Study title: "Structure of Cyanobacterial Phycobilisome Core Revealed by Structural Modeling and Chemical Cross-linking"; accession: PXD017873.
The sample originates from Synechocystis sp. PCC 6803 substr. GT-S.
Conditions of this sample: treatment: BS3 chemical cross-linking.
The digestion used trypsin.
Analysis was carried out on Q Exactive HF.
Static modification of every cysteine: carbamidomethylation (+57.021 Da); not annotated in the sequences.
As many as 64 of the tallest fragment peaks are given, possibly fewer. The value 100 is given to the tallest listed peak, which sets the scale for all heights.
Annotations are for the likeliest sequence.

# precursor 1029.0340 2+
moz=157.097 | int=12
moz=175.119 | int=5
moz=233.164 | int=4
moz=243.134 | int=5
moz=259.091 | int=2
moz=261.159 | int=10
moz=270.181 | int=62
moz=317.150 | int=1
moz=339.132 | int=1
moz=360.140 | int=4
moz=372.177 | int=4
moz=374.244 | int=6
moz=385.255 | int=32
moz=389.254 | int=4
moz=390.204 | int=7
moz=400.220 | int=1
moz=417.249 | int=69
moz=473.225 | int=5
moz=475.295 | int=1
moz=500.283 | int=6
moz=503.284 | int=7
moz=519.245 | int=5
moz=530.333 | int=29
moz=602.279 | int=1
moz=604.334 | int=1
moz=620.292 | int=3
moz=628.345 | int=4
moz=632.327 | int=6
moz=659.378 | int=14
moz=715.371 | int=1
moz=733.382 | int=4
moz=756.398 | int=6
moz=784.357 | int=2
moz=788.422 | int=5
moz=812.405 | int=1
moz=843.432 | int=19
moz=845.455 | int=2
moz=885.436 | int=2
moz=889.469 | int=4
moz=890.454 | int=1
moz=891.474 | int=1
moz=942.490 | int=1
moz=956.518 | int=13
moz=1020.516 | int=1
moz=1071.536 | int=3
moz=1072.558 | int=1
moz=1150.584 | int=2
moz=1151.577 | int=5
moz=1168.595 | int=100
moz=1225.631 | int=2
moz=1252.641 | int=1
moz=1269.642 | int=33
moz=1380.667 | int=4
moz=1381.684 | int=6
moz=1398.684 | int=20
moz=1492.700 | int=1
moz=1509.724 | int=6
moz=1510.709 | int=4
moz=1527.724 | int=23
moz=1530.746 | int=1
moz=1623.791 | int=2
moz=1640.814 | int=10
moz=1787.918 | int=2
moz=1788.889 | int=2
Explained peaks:
- 1168.595: y10
- 417.249: b3
- 270.181: b2
- 1269.642: y11
- 385.255: y3
- 530.333: b4
- 1527.724: y13
- 1398.684: y12
- 843.432: y7
- 659.378: b5
- 956.518: y8
- 157.097: b1
- 261.159: int LF
- 1640.814: y14
- 503.284: int LFLE
- 390.204: int FLE
- 374.244: int LFL
- 500.283: y4
- 1509.724: y13-H2O
- 756.398: y6
- 788.422: b6
- 473.225: int LEET
- 243.134: int LE
- 519.245: int FLEE
- 175.119: y1
- 1151.577: y10-NH3
- 372.177: int LEE
- 1510.709: y13-NH3
- 360.140: int EET
- 389.254: a3
- 1380.667: y12-H2O
- 628.345: y5
- 233.164: int LF-CO
- 889.469: b7
- 1071.536: y9
- 1150.584: y10-H2O
- 885.436: y15-H2O^2+
- 1623.791: y14-NH3
- 259.091: int EE
- 1020.516: prec-NH3^2+
Call: [+43.0058]-ILFLEETPDLSQQDPIR [90%]
Modifications: carbamylation on the N-terminus; Molecular formula: C91H145N23O31; Protein match: Bacterial ferritin (bfrA, P24602); Taxon: Synechocystis sp.